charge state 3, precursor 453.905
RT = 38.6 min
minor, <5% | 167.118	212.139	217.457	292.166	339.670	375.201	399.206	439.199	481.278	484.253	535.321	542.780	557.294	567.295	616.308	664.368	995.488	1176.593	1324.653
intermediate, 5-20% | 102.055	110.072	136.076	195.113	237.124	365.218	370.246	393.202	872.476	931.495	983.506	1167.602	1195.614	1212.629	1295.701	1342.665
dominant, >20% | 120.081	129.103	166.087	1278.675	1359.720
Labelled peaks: 102.055 = immonium E | 120.081 = immonium F | 136.076 = immonium Y | 166.087 = y1 | 212.139 = b2-CH4SO | 237.124 = y2 | 339.670 = b5-H2O^2 | 365.218 = y3 | 370.246 = internal GLKA | 375.201 = b3-CH4SO | 439.199 = b3 | 535.321 = y5 | 542.780 = y9^2 | 567.295 = b4 | 616.308 = y10^2 | 664.368 = y6 | 931.495 = b8-CH4SO | 995.488 = b8 | 1167.602 = y10-CH4SO | 1176.593 = b10-H2O
Peptide candidates:
1) KM(ox)YKEEGLKAF (0.99)
Mods: oxidation on M2
Calculated monoisotopic mass: 1358.6904 Da
Explained intensity: 42%
Bond coverage: 9 of 10
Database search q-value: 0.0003
Source protein: Solute carrier family 25 member 3 (SLC25A3, Q00325)
Protein positions: 206-216
Order not shown by the fragments: G7-L8

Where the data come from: The biological source of the sample is Homo sapiens. Sample details: extract: MHC class I immunoprecipitated peptides. Measurement was carried out with no protease digestion. Instrument for these spectra: orbitrap.